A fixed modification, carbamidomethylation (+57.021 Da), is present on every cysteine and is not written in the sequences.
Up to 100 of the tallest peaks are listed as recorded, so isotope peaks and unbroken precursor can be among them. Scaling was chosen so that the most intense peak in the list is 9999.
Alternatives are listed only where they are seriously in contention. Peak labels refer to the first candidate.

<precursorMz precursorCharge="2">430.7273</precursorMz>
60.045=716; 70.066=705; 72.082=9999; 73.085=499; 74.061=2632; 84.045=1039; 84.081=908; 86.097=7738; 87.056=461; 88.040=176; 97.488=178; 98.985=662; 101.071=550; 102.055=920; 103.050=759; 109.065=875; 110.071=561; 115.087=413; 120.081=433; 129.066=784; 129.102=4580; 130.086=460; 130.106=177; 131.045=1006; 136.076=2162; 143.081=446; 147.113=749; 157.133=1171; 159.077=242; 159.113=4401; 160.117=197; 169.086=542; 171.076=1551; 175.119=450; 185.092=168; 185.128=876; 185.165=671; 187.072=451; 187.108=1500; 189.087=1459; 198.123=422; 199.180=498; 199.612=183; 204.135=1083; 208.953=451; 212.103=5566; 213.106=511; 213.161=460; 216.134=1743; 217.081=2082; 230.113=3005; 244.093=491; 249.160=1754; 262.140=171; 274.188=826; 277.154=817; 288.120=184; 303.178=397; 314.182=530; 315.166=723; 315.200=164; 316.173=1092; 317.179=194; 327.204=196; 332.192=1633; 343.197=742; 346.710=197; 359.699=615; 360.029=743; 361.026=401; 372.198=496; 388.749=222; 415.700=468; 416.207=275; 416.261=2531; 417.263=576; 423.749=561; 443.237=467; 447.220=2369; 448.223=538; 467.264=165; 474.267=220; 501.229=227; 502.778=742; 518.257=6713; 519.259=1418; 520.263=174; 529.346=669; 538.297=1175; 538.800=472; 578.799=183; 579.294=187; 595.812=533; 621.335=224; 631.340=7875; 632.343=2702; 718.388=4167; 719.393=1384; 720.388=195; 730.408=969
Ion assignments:
ion	m/z
y1 +K	147.113
y2 +G	204.135
y3 +Q	332.192
y4 +D	447.220
y5 +A	518.257
y6 +L	631.340
y6^2+	316.173
y7 +V	730.408
b1 +[+43.0058]-S	131.045
b2 +V	230.113
b3 +L	343.197
y1-H2O	129.102
y1-NH3	130.086
y2-NH3	187.108
y3-H2O	314.182
y3-NH3	315.166
y5-NH3	501.229
b2-H2O	212.103
a1	103.050
a3	315.200
internal LA-CO	157.133
internal AD-CO	159.077
internal LA	185.128
internal VL-CO	185.165
internal AD	187.072
internal VL	213.161
internal DQ	244.093
imm. S	60.045
imm. V	72.082
imm. Q-NH3	84.045
imm. K-NH3	84.081
imm. L/I	86.097
imm. D	88.040
imm. Q	101.071
imm. V M+1	73.085
y1-H2O M+1	130.106
b2-H2O M+1	213.106
y4 M+1	448.223
y5 M+1	519.259
y5 M+2	520.263
y6 M+1	632.343
Suggested sequence: [+43.0058]-SVLADQGK, probability 99%
Monoisotopic mass: 859.4399 Da
Precursor mass error: +0.1 ppm
Backbone bonds with an ion: 7 of 7
Protein: Bcl-2-associated transcription factor 1 (BCLAF1, Q9NYF8)
Organism: Homo sapiens
Measured neutral mass: 859.440 Da

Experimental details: Sample organism: Homo sapiens. Protein digestion was performed with trypsin. Spectra were acquired by HCD fragmentation.